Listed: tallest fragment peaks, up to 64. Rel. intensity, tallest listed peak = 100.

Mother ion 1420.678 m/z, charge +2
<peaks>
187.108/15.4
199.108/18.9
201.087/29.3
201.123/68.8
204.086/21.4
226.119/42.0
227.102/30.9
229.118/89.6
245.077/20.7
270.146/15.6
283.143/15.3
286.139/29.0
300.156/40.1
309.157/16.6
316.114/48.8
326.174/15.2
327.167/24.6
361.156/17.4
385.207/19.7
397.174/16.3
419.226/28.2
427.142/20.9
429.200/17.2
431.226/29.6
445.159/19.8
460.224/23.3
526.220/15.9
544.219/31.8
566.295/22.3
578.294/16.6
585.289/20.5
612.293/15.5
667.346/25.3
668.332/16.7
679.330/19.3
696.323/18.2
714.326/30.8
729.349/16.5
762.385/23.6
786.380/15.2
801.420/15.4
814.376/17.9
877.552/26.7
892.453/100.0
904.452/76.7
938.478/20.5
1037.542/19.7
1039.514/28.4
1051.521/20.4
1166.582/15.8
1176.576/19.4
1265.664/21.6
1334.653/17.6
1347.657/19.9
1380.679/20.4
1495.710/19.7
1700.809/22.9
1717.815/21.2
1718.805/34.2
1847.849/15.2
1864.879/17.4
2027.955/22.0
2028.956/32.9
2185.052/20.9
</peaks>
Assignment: VEAEDLGVYFC(cam)SQSTH(cam)VPPTFGGGTK (very low)
Neutral mass: 2839.341 Da
Peak labels:
| m/z | ion |
|---|---|
| 419.226 | y5 |
| 566.295 | y6 |
| 667.346 | y7 |
| 1717.815 | y16 |
| 1864.879 | y17 |
| 2027.955 | y18 |
| 229.118 | b2 |
| 300.156 | b3 |
| 429.200 | b4 |
| 544.219 | b5 |
| 714.326 | b7 |
| 1847.849 | y17-NH3 |
| 526.220 | b5-H2O |
| 696.323 | b7-H2O |
| 201.123 | a2 |
| 286.139 | DLG internal |
| 316.114 | AED internal |
| 385.207 | DLGV internal |
| 445.159 | EAED internal |
| 460.224 | PTFGG internal |
| 1718.805 | y16 M+1 |
| 2028.956 | y18 M+1 |

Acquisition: Protein digestion was performed with trypsin. Instrument: Q Exactive; fragmentation: HCD.